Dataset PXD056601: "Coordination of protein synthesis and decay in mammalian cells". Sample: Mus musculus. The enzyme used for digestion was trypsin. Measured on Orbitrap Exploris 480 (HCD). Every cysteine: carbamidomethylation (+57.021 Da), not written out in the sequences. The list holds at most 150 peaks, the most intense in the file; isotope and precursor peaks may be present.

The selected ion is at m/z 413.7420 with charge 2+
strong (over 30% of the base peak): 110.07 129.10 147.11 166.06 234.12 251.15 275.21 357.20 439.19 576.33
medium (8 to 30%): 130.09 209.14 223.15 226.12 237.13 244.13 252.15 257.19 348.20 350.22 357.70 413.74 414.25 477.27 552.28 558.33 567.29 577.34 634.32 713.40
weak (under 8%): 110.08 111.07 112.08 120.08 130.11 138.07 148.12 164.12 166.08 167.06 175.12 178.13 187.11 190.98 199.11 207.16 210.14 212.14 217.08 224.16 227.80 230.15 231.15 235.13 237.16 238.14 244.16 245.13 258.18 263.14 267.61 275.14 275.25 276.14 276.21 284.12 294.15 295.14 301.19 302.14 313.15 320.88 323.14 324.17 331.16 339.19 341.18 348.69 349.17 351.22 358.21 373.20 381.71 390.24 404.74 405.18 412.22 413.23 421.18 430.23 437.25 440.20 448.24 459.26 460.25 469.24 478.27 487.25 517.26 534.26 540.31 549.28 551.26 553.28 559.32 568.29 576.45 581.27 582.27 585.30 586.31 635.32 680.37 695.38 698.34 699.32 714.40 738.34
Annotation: 147.11 y1 +K, 275.21 y2 +K, 390.24 y3 +D, 477.27 y4 +S, 576.33 y5 +V, 713.40 y6 +H, 357.20 y6^2, 251.15 b2 +IH, 350.22 b3 +V, 437.25 b4 +S, 552.28 b5 +D, 680.37 b6 +K, 129.10 y1-H2O, 130.09 y1-NH3, 257.19 y2-H2O, 258.18 y2-NH3, 459.26 y4-H2O, 558.33 y5-H2O, 695.38 y6-H2O, 348.20 y6-H2O^2, 534.26 b5-H2O, 223.15 a2, 404.74 precursor-H2O^2, 413.74 precursor^2, 209.14 internal HV-CO, 237.13 internal HV, 244.13 internal DK, 284.12 internal VSD-H2O, 302.14 internal VSD, 313.15 internal SDK-H2O, 324.17 internal HVS, 331.16 internal SDK, 430.23 internal VSDK, 439.19 internal HVSD, 110.07 imm H, 111.07 imm H+i, 130.11 y1-H2O+i, 148.12 y1+i, 210.14 internal HV-CO+i, 224.16 a2+i, 238.14 internal HV+i, 245.13 internal DK+i, 252.15 b2+i, 276.21 y2+i, 348.69 y6-H2O^2+i, 351.22 b3+i, 357.70 y6^2+i, 358.21 y6^2+2i, 414.25 precursor^2+i, 440.20 internal HVSD+i, 460.25 y4-H2O+i, 478.27 y4+i, 553.28 b5+i, 577.34 y5+i, 714.40 y6+i
Top candidate: IHVSDKK 0.99
Precursor error: -1.7 ppm
Matched intensity: 77%
Backbone bonds with an ion: 6 of 6
Protein match: Striatin-interacting protein 1 (Strip1, Q8C079)
Position in protein: 107-113
Taxon: Mus musculus
Order not fixed by the main ion series: none